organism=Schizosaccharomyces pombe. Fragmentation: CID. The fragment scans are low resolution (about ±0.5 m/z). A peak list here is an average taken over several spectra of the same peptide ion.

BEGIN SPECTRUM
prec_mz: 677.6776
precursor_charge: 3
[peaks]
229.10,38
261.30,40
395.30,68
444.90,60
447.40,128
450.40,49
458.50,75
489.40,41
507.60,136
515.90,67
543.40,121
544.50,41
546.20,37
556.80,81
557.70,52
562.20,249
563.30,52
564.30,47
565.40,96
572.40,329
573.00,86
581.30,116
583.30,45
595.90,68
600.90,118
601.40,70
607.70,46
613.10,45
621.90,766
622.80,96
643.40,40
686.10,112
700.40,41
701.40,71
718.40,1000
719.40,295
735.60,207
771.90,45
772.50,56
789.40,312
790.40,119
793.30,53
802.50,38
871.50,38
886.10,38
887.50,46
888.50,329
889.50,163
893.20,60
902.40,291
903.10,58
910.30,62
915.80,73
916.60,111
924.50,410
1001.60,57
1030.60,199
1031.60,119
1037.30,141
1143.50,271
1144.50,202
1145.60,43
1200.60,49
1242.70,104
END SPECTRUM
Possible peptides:
1) LDPYWNQLIVAGVDGENK [very high, 99%]
Modified residues: none
Formula: C92H139N23O29
Share of listed intensity explained: 64%
Bonds covered: 9 of 17
Source protein: Probable proteasome subunit beta type-7 (SPBC577.10, Q9USQ9)
Species: Schizosaccharomyces pombe
Stretches of unproven order: L1-D2, P3-Y4, W5-L8, V10-A11, G15-E16, N17-K18
Peak labels: 229.10: b2+; 261.30: y2+; 444.90: y9++; 447.40: y4+; 489.40: b4+; 562.20: y5+; 572.40: b9++; 621.90: y12++ or b10++; 643.40: y6-H2O+; 686.10: b12++; 700.40: y7-H2O+; 701.40: y7-NH3+; 718.40: y7+; 719.40: y7+ isotope; 735.60: b13++; 771.90: y14++; 789.40: y8+ or b6+; 871.50: y9-NH3+; 886.10: b16++; 888.50: y9+; 902.40: y16++; 1001.60: y10+; 1030.60: b8+; 1031.60: b8+ isotope; 1143.50: b9+; 1144.50: b9+ isotope; 1242.70: y12+ or b10+